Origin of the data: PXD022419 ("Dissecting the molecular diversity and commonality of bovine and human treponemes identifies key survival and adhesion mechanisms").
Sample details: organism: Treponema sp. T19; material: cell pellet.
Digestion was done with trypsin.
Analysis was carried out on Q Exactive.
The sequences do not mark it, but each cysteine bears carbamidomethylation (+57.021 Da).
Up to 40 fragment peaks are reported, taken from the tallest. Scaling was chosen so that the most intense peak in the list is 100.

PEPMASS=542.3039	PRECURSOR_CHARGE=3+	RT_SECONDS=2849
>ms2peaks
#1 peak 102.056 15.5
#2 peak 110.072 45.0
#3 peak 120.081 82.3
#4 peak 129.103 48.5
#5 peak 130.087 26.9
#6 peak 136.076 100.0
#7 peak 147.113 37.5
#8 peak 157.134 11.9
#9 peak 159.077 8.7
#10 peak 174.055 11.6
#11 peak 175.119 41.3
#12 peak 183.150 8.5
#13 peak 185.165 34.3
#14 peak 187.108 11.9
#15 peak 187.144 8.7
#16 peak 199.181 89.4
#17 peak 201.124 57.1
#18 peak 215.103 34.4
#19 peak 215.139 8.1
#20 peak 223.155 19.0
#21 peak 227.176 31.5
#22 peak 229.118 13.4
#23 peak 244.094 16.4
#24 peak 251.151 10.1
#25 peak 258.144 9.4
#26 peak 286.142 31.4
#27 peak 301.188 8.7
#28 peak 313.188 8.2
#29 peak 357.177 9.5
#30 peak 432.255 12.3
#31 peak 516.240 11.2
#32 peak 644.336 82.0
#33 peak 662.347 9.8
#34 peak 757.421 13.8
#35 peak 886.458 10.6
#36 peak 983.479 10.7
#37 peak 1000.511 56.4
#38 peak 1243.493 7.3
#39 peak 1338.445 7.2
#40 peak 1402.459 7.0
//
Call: IIVDAINELPDREK [very strong]
Mods: none | Chemical formula: C71H121N19O24 | Theoretical neutral mass: 1623.8832 Da | Bond coverage: 7 of 13 | Observed mass: 1623.890 Da | Stretches of unproven order: V3-I6, P10-D11, R12-E13
Assignments: 147.113 y1+, 432.255 y3+, 644.336 y5+, 757.421 y6+, 886.458 y7+, 1000.511 y8+, 227.176 b2+, 129.103 y1-H2O+, 130.087 y1-NH3+, 258.144 y2-H2O+, 983.479 y8-NH3+, 199.181 a2+, 286.142 int VDA, 357.177 int INE, 102.056 Imm-E